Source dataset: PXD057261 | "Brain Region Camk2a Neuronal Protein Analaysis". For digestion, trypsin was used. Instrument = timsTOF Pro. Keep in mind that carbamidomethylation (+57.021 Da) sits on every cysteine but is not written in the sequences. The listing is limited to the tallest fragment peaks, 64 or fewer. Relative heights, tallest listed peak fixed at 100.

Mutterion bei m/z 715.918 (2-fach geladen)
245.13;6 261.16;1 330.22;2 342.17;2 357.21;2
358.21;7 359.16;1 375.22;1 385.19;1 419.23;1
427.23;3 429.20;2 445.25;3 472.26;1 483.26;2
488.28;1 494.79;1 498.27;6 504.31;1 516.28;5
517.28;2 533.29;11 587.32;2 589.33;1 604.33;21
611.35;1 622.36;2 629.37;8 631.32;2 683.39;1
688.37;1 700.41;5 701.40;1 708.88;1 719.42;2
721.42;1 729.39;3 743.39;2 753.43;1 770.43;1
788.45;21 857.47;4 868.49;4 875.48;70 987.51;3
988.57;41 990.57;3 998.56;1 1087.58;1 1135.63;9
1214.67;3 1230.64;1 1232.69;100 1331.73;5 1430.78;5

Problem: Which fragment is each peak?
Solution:
internal PF 245.13
y3-H2O 357.21
internal PFI 358.21
internal ASAE 359.16
y3 375.22
internal FISA 419.23
y10²⁺ 494.79
internal PFISA 516.28
y5 533.29
y6 604.33
y8-H2O 770.43
y8 788.45
y9-H2O 857.47
y9 875.48
y10 988.57
y11 1135.63
y12-H2O 1214.67
y12 1232.69

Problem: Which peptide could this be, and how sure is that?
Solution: VVPFISAIASAEVK
Chance of being right: 99%
Also possible: nothing close

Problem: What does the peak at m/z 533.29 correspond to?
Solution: Peak m/z 533.29 -> y5: the last 5 residues (SAEVK), charge 1+.

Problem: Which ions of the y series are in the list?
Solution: y3, y5, y6, y8, y9, y10, y11 and y12.